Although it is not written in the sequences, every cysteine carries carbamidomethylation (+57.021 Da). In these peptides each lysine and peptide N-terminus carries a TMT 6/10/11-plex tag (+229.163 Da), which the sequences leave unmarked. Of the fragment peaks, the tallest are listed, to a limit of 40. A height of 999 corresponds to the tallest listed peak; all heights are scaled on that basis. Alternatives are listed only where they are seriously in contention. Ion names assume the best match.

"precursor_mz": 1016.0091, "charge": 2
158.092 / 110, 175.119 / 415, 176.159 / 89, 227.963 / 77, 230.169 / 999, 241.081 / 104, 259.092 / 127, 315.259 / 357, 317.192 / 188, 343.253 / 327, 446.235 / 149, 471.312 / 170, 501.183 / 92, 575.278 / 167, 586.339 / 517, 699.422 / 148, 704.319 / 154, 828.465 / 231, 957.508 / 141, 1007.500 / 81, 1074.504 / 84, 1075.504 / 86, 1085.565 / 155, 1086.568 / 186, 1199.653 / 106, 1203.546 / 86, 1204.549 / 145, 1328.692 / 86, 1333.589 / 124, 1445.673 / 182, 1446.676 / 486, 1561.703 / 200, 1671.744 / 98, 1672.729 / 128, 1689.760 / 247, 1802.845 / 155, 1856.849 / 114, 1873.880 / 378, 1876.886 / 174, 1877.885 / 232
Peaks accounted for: y_1-NH3 158.092, y_1 175.119, whole tag 230.169, EE-H2O internal 241.081, EE internal 259.092, a_1 315.259, y_3 317.192, b_1 343.253, y_4 446.235, b_2 471.312, y_5 575.278, b_3 586.339, b_4 699.422, y_6 704.319, b_5 828.465, b_6 957.508, prec-NH3 2+ 1007.500, y_9 1074.504, y_9 isotope 1075.504, b_7 1085.565, b_7 isotope 1086.568, y_10 1203.546, y_12 1445.673, y_14-NH3 1671.744
Best match: IQDLEEQLEEEEAAR (0.99)
Modifications: only the fixed ones | Chemical formula: C82[13C]4H140N21[15N]O34 | Precursor error: +1.5 ppm | Intensity explained: 65% | Cleavages seen: 12 of 14 | Stretches of unproven order: L8-E9

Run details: Organism(s): Drosophila melanogaster. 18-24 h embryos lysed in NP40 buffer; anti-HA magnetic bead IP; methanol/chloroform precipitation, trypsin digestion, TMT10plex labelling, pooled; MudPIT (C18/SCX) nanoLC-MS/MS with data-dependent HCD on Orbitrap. Sample details: material: embryos; time: 18-24 h after egg laying; extract: anti-HA immunoprecipitation; mixed conditions: BRWD3-HA IP and Oregon-R control IP, 3 replicates each. Enzyme: trypsin. Which instrument and fragmentation? Orbitrap Fusion and HCD.